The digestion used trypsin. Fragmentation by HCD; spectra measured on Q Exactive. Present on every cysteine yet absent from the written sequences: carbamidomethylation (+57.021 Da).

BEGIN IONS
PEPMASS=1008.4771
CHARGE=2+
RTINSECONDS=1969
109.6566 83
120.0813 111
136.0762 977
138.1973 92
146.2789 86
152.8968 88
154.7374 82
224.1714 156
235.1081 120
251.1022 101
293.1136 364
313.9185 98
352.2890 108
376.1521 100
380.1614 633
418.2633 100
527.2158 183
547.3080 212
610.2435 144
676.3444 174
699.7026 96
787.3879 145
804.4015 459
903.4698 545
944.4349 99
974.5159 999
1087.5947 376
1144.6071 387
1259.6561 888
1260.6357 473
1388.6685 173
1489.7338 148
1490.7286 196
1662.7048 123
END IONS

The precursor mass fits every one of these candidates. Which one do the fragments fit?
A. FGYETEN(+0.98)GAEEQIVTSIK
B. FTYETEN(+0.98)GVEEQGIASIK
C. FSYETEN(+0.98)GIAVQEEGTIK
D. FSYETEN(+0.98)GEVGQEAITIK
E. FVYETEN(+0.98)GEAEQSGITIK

Selected: C, FSYETEN(+0.98)GIAVQEEGTIK. b and y ions matched in the spectrum: 0 for A, 2 for B, 13 for C, 7 for D and 0 for E.

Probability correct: 0.99
Assignments:
m/z 974.5159: y(9)
m/z 136.0762: Y immonium
m/z 1259.6561: y(12)
m/z 380.1614: b(3)-H2O
m/z 903.4698: y(8)
m/z 804.4015: y(7)
m/z 1144.6071: y(11)
m/z 1087.5947: y(10)
m/z 293.1136: int(YE)
m/z 547.3080: y(5)
m/z 1490.7286: y(14)+i
m/z 527.2158: b(4)
m/z 676.3444: y(6)
m/z 1388.6685: y(13)
m/z 1489.7338: y(14)
m/z 787.3879: y(7)-NH3
m/z 610.2435: b(5)-H2O
m/z 235.1081: b(2)
m/z 120.0813: F immonium
m/z 251.1022: int(SY)
m/z 418.2633: y(4)